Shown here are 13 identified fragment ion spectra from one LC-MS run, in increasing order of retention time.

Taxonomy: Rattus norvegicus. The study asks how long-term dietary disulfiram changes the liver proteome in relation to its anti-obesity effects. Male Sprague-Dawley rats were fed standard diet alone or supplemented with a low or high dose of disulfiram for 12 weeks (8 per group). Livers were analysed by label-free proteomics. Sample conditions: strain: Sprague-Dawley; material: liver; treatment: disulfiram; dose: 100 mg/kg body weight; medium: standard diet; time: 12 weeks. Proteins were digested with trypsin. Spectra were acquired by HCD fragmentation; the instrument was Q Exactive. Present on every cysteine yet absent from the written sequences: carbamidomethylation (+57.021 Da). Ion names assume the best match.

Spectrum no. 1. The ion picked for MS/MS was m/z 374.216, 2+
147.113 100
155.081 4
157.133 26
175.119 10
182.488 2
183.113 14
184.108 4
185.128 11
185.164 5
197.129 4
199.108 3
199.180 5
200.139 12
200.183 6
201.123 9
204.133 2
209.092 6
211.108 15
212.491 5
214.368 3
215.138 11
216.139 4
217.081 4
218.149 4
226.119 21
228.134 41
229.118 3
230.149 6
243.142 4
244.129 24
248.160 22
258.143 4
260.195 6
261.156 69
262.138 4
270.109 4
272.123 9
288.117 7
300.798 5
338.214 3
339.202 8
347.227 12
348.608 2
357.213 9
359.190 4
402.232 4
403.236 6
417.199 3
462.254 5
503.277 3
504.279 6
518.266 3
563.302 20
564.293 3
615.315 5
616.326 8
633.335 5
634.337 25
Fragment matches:
147.113 y1
157.133 a2
185.128 b2
230.149 y2-H2O
248.160 y2
270.109 internal-ATD-H2O
288.117 internal-ATD
347.227 y3
417.199 internal-TDVT
462.254 y4
563.302 y5
616.326 y6-H2O
634.337 y6
Interpretation: LATDVTK, almost certain

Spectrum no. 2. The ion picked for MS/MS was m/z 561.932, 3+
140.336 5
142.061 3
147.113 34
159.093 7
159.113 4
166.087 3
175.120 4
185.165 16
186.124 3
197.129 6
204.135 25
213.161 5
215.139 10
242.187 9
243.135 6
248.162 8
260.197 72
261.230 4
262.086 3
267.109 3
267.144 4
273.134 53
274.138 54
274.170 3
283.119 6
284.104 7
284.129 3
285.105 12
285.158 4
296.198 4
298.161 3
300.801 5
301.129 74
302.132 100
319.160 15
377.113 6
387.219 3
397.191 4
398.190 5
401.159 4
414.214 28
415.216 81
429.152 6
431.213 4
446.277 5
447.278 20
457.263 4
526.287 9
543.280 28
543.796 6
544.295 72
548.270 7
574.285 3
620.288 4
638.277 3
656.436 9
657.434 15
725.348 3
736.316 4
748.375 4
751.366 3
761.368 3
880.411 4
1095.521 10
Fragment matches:
175.120 y1
185.165 a2
213.161 b2
296.198 b3-CH4SO
302.132 y5-NH3 2+
548.270 y9 2+
620.288 y5
736.316 y12 2+
748.375 y6
1095.521 y9
Interpretation: IVM[+15.9949]NDPSYKENAMR, highly likely

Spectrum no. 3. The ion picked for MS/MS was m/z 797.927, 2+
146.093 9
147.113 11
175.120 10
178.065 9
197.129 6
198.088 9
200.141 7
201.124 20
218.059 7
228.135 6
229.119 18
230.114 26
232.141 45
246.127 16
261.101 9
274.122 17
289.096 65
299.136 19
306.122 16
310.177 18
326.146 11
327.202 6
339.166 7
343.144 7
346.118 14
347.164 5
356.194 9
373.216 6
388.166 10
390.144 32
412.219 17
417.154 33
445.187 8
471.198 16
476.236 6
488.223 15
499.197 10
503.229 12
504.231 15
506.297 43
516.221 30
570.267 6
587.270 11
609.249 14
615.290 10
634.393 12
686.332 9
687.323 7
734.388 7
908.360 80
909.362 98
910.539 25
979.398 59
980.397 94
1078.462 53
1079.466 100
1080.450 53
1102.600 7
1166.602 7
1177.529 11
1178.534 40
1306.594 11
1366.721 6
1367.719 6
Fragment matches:
147.113 y1
201.124 a2
229.119 b2
310.177 y2
506.297 y4
634.393 y5
910.539 y7
Interpretation: VENGDGIYLKPVYK, highly likely
Probably mixed in: AGCQVVAPSDMMDGR, 2+, precursor 797.35. Ions: y1 175.120, y2 232.141, b3 289.096, b4 417.154, b5 516.221, y5 609.249, b6 615.290, b7 686.332, y8 908.360, y9 979.398, y10 1078.462, y11 1177.529

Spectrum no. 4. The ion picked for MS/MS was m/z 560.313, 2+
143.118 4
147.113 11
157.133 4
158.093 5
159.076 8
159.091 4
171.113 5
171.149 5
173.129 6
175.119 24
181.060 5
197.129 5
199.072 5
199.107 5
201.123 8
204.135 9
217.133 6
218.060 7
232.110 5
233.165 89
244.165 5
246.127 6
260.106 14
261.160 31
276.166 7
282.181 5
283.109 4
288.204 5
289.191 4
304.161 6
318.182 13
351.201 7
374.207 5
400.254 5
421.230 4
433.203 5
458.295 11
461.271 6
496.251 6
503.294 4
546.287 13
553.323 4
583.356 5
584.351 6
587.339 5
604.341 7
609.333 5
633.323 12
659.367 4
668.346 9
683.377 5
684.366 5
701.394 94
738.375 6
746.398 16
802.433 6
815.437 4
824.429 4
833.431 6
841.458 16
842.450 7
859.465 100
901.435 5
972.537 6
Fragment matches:
143.118 internal-LG-CO
158.093 y1-NH3
159.076 internal-GT
171.113 internal-LG
175.119 y1
199.107 internal-TP
233.165 a2
261.160 b2
288.204 y2
318.182 b3
351.201 y6 2+
421.230 y8-H2O 2+
503.294 y4
604.341 y5
683.377 y6-H2O
684.366 y6-NH3
701.394 y6
841.458 y8-H2O
859.465 y8
Interpretation: FLGTPTTNLR, almost certain

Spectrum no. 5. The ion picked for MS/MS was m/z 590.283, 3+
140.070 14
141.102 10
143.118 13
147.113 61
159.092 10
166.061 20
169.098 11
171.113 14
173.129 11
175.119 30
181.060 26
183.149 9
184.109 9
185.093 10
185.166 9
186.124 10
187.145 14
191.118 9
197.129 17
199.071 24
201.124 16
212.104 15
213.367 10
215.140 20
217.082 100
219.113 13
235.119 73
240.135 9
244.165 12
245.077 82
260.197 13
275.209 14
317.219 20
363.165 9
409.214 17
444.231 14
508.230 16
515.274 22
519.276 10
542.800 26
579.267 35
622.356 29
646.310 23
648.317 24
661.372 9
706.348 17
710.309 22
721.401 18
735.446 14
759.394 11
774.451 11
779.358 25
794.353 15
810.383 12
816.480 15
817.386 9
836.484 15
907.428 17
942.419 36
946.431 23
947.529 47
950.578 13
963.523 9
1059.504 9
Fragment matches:
159.092 imm. W
173.129 a2
175.119 y1
201.124 b2
444.231 y3-CH4SO
508.230 y3
579.267 y4
646.310 y5-CH4SO
710.309 y5
759.394 y6-CH4SO
817.386 b7
946.431 b8
1059.504 b9
Interpretation: LSEKETEELMAWM[+15.9949]R, highly likely

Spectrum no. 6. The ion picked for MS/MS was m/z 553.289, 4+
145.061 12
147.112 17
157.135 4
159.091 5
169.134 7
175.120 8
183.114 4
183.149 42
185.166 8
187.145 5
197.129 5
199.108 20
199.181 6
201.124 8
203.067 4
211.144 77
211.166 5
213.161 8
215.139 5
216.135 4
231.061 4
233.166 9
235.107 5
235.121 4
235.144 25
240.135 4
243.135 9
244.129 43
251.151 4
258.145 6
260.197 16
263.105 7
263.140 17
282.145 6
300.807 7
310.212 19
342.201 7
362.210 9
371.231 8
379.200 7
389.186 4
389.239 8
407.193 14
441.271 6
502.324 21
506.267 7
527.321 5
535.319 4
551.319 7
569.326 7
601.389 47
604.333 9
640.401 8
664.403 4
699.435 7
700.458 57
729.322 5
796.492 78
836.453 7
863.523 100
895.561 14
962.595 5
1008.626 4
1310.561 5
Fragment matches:
147.112 y1
211.144 b2-NH3
258.145 y2-H2O
527.321 b5
551.319 y4
640.401 b6
664.403 y5
729.322 y12 2+
836.453 y7
1310.561 y11
Interpretation: VKPTTIIFDDDEGDLFKEK, highly likely
Probably mixed in: SGVYVVIEIK, 2+, precursor 553.83. Ions: b2 145.061, b3 244.129, y2 260.197, y3 389.239, b4 407.193, y4 502.324, y5 601.389, y6 700.458, y7 863.523, y8 962.595

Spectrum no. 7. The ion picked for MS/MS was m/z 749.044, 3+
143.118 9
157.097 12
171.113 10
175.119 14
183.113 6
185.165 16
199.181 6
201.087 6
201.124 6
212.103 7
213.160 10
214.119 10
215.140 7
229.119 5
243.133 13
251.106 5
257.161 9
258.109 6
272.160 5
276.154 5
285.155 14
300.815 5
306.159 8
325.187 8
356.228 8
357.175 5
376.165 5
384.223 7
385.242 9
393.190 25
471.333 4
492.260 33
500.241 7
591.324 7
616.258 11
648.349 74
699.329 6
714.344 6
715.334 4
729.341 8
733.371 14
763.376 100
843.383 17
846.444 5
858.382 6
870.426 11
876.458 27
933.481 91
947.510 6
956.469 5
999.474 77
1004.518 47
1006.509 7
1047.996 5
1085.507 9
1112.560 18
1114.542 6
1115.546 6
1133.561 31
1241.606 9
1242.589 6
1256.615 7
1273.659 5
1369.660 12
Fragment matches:
143.118 internal-AV-CO
157.097 b2
171.113 internal-AV
175.119 y1
201.087 internal-EA
201.124 internal-ID-CO
214.119 b3
215.140 internal-EI-CO
229.119 internal-ID
243.133 internal-EI
257.161 a4
258.109 internal-EAG
285.155 b4
306.159 y2
356.228 a5
357.175 internal-AGID
376.165 y3-NH3
384.223 b5
393.190 y3
492.260 y4
500.241 b10 2+
591.324 y5
648.349 y6
763.376 y7
870.426 b9
876.458 y8
933.481 y9
999.474 b10
1004.518 y10
1112.560 b11
1115.546 y11-H2O
1133.561 y11
1241.606 b12
1369.660 b14
Interpretation: GVGAVKENDEIEAGIDGVVSMR, almost certain

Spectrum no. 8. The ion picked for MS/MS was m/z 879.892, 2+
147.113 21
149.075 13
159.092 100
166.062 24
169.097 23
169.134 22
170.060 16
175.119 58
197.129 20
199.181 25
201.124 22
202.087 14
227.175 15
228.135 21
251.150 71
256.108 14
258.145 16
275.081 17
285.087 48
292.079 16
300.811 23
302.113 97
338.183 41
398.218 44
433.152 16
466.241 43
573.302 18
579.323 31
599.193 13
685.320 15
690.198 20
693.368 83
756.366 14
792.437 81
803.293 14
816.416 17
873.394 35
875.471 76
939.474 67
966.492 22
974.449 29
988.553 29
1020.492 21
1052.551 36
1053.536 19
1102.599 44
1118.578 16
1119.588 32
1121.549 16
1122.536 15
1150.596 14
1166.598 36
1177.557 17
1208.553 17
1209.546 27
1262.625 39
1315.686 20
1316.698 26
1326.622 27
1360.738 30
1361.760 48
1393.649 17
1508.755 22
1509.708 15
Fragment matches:
159.092 imm. W
175.119 y1
302.113 b2
338.183 y2
433.152 b3
466.241 y3
579.323 y4
690.198 b5-NH3
693.368 y5
792.437 y6
803.293 b6-NH3
875.471 y7-CH4SO
939.474 y7
988.553 y8-CH4SO
1052.551 y8
1102.599 y9-CH4SO
1166.598 y9
1262.625 y10-CH4SO
1326.622 y10
Interpretation: WDMCNLM[+15.9949]VNLQYR, almost certain

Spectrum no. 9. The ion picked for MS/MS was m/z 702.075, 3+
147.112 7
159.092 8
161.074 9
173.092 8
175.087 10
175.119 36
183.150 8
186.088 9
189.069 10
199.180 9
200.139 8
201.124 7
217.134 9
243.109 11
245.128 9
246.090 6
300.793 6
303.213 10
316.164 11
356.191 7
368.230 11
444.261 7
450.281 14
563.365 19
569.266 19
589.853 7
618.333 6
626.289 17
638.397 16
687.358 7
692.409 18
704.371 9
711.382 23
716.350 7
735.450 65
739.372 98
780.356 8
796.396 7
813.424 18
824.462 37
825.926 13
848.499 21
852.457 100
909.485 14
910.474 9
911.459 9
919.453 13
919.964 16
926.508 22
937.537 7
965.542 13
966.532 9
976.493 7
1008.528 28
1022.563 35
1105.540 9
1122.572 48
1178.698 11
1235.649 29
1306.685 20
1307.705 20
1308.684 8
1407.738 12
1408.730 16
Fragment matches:
175.119 y1
368.230 y7 2+
589.853 y11 2+
638.397 y6
735.450 y7
813.424 b8
926.508 b9
965.542 b19 2+
1178.698 y11
Interpretation: SGIHTFLGIPFAKPPVGPLR, highly likely

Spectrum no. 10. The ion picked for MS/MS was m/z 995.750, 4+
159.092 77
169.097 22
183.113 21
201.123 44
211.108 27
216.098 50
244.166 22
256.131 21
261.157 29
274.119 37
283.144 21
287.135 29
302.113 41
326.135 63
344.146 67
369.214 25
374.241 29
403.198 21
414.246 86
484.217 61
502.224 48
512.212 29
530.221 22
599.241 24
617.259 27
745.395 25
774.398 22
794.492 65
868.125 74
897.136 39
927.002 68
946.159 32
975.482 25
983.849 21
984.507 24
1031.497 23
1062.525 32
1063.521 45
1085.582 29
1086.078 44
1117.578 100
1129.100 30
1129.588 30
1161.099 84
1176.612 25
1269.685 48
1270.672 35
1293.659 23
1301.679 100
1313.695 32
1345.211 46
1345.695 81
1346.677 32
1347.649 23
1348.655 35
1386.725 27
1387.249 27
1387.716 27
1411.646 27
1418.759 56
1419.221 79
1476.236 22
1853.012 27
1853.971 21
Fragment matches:
159.092 imm. W
169.097 internal-PA
201.123 a2
211.108 b2-H2O
216.098 internal-SQ
256.131 internal-SPA
261.157 y2
274.119 internal-WS
287.135 internal-NTA
302.113 internal-DW
326.135 b3-H2O
344.146 b3
369.214 internal-SPAI
374.241 y3
403.198 internal-FSPA
512.212 b4-H2O
530.221 b4
599.241 b5-H2O
617.259 b5
745.395 y20 3+
774.398 y21 3+
868.125 y24 3+
897.136 y25 3+
927.002 y17 2+
946.159 y26 3+
983.849 y27 3+
1085.582 y20-CH4SO 2+
1086.078 y20-CH4SO 2+ M+1
1117.578 y20 2+
1129.100 y21-CH4SO 2+
1161.099 y21 2+
1269.685 y24-CH4SO 2+
1301.679 y24 2+
1345.211 y25 2+
1853.012 y17
Interpretation: EVDWSQNTAIFSPAISPM[+15.9949]HPGEGLVLRPLCTADLNK, highly likely

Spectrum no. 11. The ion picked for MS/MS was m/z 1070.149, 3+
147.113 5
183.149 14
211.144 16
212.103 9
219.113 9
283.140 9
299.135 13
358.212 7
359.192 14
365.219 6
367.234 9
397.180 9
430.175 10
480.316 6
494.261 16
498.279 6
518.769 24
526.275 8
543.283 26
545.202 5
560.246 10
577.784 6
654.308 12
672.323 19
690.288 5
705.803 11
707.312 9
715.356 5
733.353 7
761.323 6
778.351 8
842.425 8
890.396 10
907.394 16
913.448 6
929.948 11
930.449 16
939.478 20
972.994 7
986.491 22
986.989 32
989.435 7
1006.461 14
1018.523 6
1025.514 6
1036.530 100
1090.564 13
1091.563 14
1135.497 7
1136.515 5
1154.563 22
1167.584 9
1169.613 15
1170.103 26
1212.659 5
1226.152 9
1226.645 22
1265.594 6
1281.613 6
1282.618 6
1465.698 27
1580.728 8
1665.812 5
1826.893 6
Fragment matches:
147.113 y1
212.103 b2
283.140 b3
299.135 internal-PSN
359.192 y3
365.219 internal-PPGI
397.180 b4
430.175 internal-PSNM
494.261 internal-PPGIE
518.769 y10 2+
560.246 b5
654.308 y6-H2O
672.323 y6
690.288 b6-NH3
707.312 b6
733.353 y14 2+
761.323 b7-NH3
778.351 b7
842.425 y8
907.394 b8
939.478 y9
989.435 b9-NH3
1006.461 b9
1018.523 y10-H2O
1036.530 y10
1135.497 b10
1281.613 y12
1465.698 y14
1580.728 y15
Interpretation: NPANYFAEVEQM[+15.9949]AFDPSNMPPGIEPSPDK, almost certain
Probably mixed in: AFVAHGGTNGIYEAIYHGIPIVGIPLFADQPDNINHM[+15.9949]VAK, 4+, precursor 1069.80. Ions: b2 219.113, b5 526.275, y6 715.356, b11 1025.514, y10 1154.563, y11 1282.618

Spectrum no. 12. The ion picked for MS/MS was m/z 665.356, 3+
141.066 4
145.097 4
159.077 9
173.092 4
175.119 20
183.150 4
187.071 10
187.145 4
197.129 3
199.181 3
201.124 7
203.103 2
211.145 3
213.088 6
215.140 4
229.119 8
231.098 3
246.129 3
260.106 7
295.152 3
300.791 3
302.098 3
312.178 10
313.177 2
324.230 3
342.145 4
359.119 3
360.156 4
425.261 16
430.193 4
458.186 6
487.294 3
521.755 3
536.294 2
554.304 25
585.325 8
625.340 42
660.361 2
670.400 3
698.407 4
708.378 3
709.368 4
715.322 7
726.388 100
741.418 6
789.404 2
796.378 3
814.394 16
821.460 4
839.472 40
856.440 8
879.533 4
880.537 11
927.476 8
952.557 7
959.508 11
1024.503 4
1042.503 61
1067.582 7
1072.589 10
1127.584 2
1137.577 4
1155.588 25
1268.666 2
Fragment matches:
145.097 internal-TA-CO
159.077 a2
173.092 internal-TA
175.119 y1
187.071 b2
187.145 internal-LT-CO
197.129 internal-LT-H2O
201.124 internal-EV-CO
215.140 internal-LT
229.119 internal-EV
295.152 y2-NH3
302.098 b3
312.178 y2
313.177 y5 2+
359.119 b4
425.261 y3
430.193 a5
458.186 b5
521.755 b10 2+
536.294 y4-H2O
554.304 y4
625.340 y5
708.378 y6-H2O
709.368 y6-NH3
715.322 b7
726.388 y6
796.378 b8-H2O
814.394 b8
821.460 y7-H2O
839.472 y7
927.476 b9
952.557 y8
1042.503 b10
1067.582 y9
1137.577 b11-H2O
1155.588 b11
1268.666 b12
Interpretation: GEDGVKEVLDILTAELHR, almost certain

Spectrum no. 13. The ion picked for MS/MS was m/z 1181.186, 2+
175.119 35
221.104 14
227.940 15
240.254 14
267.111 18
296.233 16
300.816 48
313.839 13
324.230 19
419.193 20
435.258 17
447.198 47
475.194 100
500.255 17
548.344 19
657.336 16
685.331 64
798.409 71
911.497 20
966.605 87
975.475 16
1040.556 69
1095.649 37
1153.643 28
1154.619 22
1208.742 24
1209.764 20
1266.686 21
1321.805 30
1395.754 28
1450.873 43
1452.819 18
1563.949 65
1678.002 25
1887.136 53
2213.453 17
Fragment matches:
175.119 y1
324.230 internal-PLI
447.198 a4
475.194 b4
657.336 a6
685.331 b6
798.409 b7
911.497 b8
966.605 y8
1040.556 b9
1095.649 y9
1153.643 b10
1208.742 y10
1266.686 b11
1321.805 y11
1395.754 b12
1450.873 y12
1563.949 y13
1887.136 y16
Interpretation: [-17.0265]-QPEHPLILELLEPLLNIIQR, highly likely